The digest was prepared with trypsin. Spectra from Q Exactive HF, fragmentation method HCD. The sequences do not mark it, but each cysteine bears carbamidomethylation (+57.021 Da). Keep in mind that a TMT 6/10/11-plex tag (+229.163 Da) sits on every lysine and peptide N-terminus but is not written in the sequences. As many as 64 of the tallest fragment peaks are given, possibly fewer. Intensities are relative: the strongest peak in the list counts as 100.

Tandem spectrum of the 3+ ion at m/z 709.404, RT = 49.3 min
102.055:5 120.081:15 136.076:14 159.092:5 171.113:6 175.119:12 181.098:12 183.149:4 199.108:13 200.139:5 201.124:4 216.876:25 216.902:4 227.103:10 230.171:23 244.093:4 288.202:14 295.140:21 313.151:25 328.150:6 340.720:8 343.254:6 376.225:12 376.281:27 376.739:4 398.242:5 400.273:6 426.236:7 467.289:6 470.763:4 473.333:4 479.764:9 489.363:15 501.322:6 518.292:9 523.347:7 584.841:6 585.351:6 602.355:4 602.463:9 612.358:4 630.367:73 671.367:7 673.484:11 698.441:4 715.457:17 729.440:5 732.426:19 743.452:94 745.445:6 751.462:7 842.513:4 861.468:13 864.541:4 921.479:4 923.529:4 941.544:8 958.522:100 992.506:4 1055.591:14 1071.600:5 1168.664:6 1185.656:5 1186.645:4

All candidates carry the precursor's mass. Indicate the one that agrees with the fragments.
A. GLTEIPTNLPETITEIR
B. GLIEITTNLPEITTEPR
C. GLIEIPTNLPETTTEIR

The answer is A. Ion matches (b and y): 16 for A, 3 for B and 4 for C.

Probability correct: 99%
Assigned peaks:
102.055  imm E
171.113  int. PT-CO
175.119  y1
181.098  int. PT-H2O
199.108  int. PT
227.103  int. PE
230.171  tag ion
288.202  y2
295.140  int. PTN-H2O
313.151  int. PTN
328.150  int. PET
400.273  b2
426.236  int. IPTN
470.763  y8-H2O++
473.333  a3
479.764  y8++
501.322  b3
518.292  y4
612.358  b4-H2O
630.367  b4
715.457  a5
732.426  y6
743.452  b5
861.468  y7
923.529  b7-H2O
941.544  b7
958.522  y8
1055.591  b8
1071.600  y9
1168.664  b9
1185.656  y10